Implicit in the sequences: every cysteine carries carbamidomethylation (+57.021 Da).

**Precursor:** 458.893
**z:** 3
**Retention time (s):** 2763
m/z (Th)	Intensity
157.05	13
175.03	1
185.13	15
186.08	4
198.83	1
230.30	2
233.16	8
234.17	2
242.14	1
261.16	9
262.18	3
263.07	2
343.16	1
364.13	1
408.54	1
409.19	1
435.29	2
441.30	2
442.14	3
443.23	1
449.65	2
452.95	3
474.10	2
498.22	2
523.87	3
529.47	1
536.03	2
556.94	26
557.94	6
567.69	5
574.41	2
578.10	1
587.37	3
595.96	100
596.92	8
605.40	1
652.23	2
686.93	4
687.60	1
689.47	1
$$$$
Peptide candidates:
1. ALGSMYFGLAHAH (high)
Mods: none; Chemical formula: C63H91N17O16S; Calculated monoisotopic mass: 1373.6550 Da; Share of listed intensity explained: 56%; Bonds covered: 3 of 12; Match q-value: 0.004; Cleavage: one end was not made by the enzyme
Peak identities: [(157.05, "a2"), (185.13, "b2"), (442.14, "b5-18"), (452.95, "precursor-18^3"), (523.87, "y9^2"), (595.96, "y11^2"), (652.23, "y12^2")]

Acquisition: The sample derives from Cutibacterium granulosum DSM 20700. Digest: trypsin. Peptides were fragmented with CID and the spectra were recorded on Orbitrap Fusion Lumos. Low-resolution MS/MS; allow 0.5 m/z on fragment masses.